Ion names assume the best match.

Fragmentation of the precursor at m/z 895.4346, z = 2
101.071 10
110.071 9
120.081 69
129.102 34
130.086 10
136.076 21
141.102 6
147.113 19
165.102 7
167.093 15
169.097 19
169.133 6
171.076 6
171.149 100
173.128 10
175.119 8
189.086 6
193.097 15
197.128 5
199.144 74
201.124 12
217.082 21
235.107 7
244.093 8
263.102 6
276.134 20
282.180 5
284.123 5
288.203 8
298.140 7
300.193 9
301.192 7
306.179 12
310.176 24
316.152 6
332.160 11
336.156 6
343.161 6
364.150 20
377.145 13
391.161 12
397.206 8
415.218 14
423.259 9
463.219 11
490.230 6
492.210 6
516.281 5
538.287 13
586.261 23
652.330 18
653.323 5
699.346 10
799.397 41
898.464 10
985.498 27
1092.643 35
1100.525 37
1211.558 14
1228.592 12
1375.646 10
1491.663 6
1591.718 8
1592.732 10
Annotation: y1 +K (147.113) | y2 +Y (310.176) | y3 +L (423.259) | y4 +D (538.287) | y5 +N (652.330) | y6 +F (799.397) | y7 +V (898.464) | y8 +S (985.498) | y9 +D (1100.525) | y10 +Q (1228.592) | y11 +F (1375.646) | y13 +TD (1591.718) | b2 +VV (199.144) | b3 +T (300.193) | b4 +D (415.218) | y1-H2O (129.102) | y1-NH3 (130.086) | y10-NH3 (1211.558) | b3-H2O (282.180) | b4-H2O (397.206) | a2 (171.149) | VT-CO internal (173.128) | TD-CO internal (189.086) | VT internal (201.124) | TD internal (217.082) | DF-CO internal (235.107) | QD internal (244.093) | DF internal (263.102) | FQ internal (276.134) | VTD-H2O internal (298.140) | VTD internal (316.152) | NDL internal (343.161) | TDF internal (364.150) | FND internal (377.145) | DFQ internal (391.161) | VTDF internal (463.219) | FNDL internal (490.230) | TDFQ internal (492.210) | immonium Q (101.071) | immonium F (120.081) | immonium Y (136.076) | y13 iso1 (1592.732)
Potential peptides:
#1 VVTDFQDSVFNDLYK, 99%
Molecular formula: C82H120N18O27
Explained intensity: 77%
Bond coverage: 13 of 14
Protein: Protein ECT2 (ECT2, Q9H8V3)
Precursor neutral mass: 1788.855 Da

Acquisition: Material from Homo sapiens was analysed. Conditions of this sample: run type: fraction series; strain: HCCLM3; material: cells; health: hepatocellular carcinoma; method: Q Exactive, data-dependent LC-MS/MS. Spectra were acquired by HCD fragmentation.